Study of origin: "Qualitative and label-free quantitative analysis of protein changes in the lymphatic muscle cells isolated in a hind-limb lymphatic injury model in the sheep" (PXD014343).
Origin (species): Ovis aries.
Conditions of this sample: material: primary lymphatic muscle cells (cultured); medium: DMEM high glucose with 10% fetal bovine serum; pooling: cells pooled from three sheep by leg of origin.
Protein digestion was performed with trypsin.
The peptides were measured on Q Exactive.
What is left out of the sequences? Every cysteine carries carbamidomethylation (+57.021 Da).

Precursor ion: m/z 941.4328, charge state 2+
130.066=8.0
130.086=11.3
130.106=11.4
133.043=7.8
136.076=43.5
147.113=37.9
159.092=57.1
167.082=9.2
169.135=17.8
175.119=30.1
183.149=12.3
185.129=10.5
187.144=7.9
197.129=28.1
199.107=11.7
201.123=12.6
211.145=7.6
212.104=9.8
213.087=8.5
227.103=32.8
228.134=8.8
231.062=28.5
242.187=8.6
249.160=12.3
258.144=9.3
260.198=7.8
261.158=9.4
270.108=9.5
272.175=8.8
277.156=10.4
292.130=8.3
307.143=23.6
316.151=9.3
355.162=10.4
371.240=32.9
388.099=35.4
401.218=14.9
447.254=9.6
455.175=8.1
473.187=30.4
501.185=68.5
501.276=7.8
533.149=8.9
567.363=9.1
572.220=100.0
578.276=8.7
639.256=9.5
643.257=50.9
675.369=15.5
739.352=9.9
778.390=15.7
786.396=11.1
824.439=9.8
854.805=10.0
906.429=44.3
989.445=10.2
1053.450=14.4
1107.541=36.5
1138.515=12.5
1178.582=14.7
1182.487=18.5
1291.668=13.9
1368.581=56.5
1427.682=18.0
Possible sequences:
1. TLWLWECDLSVSGCR - 0.99
Mods: only the fixed ones; Chemical formula: C82H124N22O25S2; Calculated monoisotopic mass: 1880.8549 Da; Share of listed intensity explained: 22%; Bonds covered: 8 of 14; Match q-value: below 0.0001
Peak labels:
m/z 133.04: imm(C(cam))
m/z 159.09: imm(W)
m/z 175.12: y1
m/z 187.14: a2
m/z 197.13: b2-18
m/z 316.15: DLS internal
m/z 401.22: b3
m/z 578.28: y5
m/z 778.39: y7
m/z 989.45: b7
m/z 1053.45: y9
m/z 1182.49: y10
m/z 1368.58: y11